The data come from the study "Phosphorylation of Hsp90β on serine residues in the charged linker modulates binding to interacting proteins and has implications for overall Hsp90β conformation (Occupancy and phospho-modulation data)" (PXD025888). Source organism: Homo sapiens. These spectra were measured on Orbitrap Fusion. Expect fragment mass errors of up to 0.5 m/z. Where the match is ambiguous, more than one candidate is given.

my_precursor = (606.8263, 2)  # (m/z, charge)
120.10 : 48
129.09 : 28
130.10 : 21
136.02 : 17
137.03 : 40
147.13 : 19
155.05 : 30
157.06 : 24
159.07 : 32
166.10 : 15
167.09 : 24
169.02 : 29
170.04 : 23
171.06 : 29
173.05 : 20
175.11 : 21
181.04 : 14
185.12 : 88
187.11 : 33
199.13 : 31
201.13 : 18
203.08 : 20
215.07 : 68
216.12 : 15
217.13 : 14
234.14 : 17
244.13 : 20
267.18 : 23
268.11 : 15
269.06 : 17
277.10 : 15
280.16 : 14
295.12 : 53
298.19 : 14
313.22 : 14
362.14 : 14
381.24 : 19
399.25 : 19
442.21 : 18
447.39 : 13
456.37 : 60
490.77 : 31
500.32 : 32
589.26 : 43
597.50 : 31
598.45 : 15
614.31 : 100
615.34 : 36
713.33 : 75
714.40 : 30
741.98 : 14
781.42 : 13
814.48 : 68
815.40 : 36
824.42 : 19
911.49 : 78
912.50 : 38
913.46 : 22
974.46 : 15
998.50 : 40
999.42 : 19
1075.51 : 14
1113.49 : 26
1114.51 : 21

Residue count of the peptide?
Residue count: 11.

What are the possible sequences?
VDSPTVNTTLR[Label:13C(6)15N(4)]
Match confidence: 99%

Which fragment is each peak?
167.09 -> y1-H2O; 185.12 -> y1; 187.11 -> a2; 215.07 -> b2; 280.16 -> y2-H2O; 298.19 -> y2; 381.24 -> y3-H2O or b4-H2O; 399.25 -> y3 or b4; 456.37 -> y8²⁺; 500.32 -> y4; 597.50 -> parent-H2O²⁺; 614.31 -> y5; 615.34 -> y5 iso1; 713.33 -> y6 or b7; 814.48 -> y7; 815.40 -> y7 iso1; 911.49 -> y8; 912.50 -> y8 iso1; 998.50 -> y9; 999.42 -> y9 iso1; 1113.49 -> y10; 1114.51 -> y10 iso1

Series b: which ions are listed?
b2.

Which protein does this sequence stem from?
Kinesin light chain 2 (KLC2, Q9H0B6), residues 443 to 453.